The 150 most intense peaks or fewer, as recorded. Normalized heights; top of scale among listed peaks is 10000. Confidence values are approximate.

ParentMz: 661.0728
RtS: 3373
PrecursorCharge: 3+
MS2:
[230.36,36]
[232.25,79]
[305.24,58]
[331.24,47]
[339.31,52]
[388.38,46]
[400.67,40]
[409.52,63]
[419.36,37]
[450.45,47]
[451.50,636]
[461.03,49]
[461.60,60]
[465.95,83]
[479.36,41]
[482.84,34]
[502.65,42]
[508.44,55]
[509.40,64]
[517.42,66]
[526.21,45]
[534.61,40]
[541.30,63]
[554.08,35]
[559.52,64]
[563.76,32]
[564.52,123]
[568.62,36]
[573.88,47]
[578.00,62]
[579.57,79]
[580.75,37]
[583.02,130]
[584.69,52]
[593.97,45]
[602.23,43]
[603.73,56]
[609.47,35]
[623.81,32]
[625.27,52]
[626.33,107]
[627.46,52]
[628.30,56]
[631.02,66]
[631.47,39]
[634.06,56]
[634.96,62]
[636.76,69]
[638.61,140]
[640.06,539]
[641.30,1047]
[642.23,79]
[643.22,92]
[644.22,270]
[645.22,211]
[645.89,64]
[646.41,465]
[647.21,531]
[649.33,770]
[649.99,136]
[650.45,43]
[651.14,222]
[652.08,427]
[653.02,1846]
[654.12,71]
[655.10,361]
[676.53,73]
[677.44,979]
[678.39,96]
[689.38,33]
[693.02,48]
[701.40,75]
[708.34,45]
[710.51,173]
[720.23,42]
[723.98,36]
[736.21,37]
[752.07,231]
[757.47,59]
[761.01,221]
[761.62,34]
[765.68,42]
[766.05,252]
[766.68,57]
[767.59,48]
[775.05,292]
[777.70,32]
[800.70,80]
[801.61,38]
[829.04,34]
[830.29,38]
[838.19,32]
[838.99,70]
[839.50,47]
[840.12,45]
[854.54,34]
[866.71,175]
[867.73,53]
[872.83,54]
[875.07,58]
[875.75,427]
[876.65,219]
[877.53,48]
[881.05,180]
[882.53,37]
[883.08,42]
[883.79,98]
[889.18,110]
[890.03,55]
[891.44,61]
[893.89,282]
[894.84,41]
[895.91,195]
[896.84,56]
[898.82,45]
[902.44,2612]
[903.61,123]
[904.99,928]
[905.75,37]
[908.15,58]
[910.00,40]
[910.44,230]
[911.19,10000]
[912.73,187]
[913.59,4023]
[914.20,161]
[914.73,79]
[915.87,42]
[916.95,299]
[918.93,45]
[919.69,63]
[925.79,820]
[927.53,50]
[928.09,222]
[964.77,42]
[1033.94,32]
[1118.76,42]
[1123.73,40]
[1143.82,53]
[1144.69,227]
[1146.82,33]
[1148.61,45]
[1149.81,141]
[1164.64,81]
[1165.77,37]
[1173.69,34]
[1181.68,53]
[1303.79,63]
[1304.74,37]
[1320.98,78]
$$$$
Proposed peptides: {"[TMTpro]-RTDSLSSLRPIK[TMTpro]": "high, 99%"}
PTMs: a TMTpro tag on the N-terminus and a TMTpro tag on K12 | Elemental formula: C74[13C]14H155N21[15N]4O25 | Precursor mass error: -0.6 ppm | Bond coverage: 3 of 11 | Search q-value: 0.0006 | Precursor neutral mass: 1980.197 Da | Residues the ladder does not order: T2-D3, S4-I11
Assignments: 451.50 -> y1, 653.02 -> y9^2, 761.01 -> y11^2, 677.44 -> b3, 766.05 -> b11^2, 913.59 -> y5-NH3, 752.07 -> y11-H2O^2, 652.08 -> b9-H2O^2, 649.33 -> a3, 655.10 -> precursor-H2O^3, 678.39 -> b3 iso1

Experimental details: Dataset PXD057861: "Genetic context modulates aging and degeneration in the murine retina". The sample is from Mus musculus. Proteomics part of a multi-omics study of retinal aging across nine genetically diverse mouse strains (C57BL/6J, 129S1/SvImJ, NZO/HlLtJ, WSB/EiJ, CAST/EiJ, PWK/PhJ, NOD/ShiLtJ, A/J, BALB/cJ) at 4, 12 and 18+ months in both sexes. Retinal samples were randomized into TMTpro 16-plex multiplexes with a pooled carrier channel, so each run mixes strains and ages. Protein digestion was performed with trypsin. Recorded with CID fragmentation (instrument: Orbitrap Eclipse). Fragment tolerance: 0.5 m/z.